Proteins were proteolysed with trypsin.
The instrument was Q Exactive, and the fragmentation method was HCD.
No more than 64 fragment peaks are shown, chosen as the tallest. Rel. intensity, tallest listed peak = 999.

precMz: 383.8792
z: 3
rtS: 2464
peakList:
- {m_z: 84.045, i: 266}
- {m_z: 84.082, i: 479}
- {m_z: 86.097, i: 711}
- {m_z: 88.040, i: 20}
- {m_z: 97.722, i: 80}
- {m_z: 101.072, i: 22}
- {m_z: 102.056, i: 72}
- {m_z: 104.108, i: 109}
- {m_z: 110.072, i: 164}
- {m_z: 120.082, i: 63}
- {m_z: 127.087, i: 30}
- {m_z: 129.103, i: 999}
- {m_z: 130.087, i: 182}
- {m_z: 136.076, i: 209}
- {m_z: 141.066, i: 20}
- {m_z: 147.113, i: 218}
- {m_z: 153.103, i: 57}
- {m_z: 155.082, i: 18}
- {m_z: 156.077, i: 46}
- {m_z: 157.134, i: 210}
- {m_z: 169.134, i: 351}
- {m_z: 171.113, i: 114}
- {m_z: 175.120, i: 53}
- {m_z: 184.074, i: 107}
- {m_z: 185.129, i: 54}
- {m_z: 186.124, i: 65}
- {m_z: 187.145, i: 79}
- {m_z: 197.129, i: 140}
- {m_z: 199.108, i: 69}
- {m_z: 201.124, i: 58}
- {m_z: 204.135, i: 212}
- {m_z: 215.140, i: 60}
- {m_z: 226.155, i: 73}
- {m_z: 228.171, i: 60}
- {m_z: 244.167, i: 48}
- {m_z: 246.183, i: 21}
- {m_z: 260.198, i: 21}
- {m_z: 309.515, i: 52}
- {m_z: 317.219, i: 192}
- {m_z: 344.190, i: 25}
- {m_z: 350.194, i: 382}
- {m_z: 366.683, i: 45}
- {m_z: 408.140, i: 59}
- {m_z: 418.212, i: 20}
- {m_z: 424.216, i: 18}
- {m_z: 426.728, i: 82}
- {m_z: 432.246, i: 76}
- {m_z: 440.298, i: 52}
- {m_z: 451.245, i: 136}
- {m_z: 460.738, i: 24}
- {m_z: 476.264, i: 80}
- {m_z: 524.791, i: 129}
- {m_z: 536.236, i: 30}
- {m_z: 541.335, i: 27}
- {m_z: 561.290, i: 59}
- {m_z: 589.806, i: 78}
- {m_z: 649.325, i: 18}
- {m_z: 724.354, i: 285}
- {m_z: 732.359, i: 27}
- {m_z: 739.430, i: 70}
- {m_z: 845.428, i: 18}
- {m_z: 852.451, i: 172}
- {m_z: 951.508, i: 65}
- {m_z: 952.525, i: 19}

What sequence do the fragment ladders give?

From precursor m/z 383.8792 and charge 3+, the neutral mass comes to 1148.616 Da.

y series read C-terminus first; origin at water plus a proton (19.018):
y1 147.113: +128.095 = K
y2 204.135: +57.022 = G
y3 317.219: +113.084 = L/I
y4 432.246: +115.027 = D
y5 561.290: +129.044 = E
y6 724.354: +163.064 = Y
y7 852.451: +128.097 = K
MH+ - last y ion: 297.17 = a gap (residues unknown)

These singly charged ions give only part of the sequence: [297.17]KYEDLGK. Each L may be isoleucine.

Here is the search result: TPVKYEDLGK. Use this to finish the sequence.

The gap of 297.17 is TPV, calculated 297.169.
The whole peptide comes to 1148.608 Da, against 1148.616 measured.

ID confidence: confident
Assigned peaks: 129.103 -> y1-H2O | 86.097 -> L/I immonium | 84.082 -> K-NH3 immonium | 350.194 -> y9(3+) | 724.354 -> y6 | 84.045 -> E-H2O immonium | 147.113 -> y1 | 204.135 -> y2 | 136.076 -> Y immonium | 317.219 -> y3 | 130.087 -> y1-NH3 | 852.451 -> y7 | 524.791 -> y9(2+) | 171.113 -> a2 | 426.728 -> y7(2+) | 476.264 -> y8(2+) | 432.246 -> y4 | 102.056 -> E immonium | 199.108 -> b2 | 186.124 -> y2-H2O | 408.140 -> YED internal | 561.290 -> y5 | 536.236 -> KYED internal | 732.359 -> PVKYED internal | 88.040 -> D immonium | 418.212 -> y7-NH3(2+)